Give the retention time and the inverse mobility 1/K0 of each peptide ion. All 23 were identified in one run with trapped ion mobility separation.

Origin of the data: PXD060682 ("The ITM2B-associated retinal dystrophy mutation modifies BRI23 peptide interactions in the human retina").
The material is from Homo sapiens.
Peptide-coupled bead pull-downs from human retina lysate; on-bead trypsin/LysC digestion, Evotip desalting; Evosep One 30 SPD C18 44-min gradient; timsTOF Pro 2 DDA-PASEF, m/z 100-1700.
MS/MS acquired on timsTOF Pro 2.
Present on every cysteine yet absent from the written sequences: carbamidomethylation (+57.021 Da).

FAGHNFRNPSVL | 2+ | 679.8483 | 20.5 min | 0.967
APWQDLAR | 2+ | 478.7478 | 23.9 min | 0.801
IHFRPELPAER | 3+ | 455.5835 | 19.4 min | 0.788
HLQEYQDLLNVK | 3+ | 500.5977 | 27.7 min | 0.790
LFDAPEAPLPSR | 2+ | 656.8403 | 27.9 min | 0.927
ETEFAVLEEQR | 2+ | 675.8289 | 27.7 min | 0.947
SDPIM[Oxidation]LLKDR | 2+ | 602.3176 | 25.1 min | 0.928
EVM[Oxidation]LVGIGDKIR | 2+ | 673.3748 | 29.6 min | 1.004
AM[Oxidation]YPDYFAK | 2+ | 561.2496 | 22.8 min | 0.841
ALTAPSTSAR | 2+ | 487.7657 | 9.5 min | 0.810
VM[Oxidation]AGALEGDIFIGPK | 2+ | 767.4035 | 34.1 min | 1.028
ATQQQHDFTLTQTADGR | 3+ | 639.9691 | 15.6 min | 0.889
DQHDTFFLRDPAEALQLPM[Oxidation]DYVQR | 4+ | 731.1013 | 39.1 min | 0.892
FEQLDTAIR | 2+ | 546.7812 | 21.8 min | 0.859
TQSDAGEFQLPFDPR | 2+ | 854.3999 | 35.7 min | 1.071
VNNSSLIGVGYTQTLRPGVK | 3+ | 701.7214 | 28.3 min | 0.992
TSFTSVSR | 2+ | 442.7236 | 10.9 min | 0.762
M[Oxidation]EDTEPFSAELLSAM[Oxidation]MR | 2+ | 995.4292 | 41.4 min | 1.176
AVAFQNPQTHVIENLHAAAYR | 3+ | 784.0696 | 28.2 min | 1.025
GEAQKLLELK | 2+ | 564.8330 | 34.5 min | 0.902
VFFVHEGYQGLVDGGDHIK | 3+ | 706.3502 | 29.8 min | 0.952
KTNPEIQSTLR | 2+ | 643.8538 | 11.0 min | 0.937
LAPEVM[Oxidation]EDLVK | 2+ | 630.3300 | 33.6 min | 0.924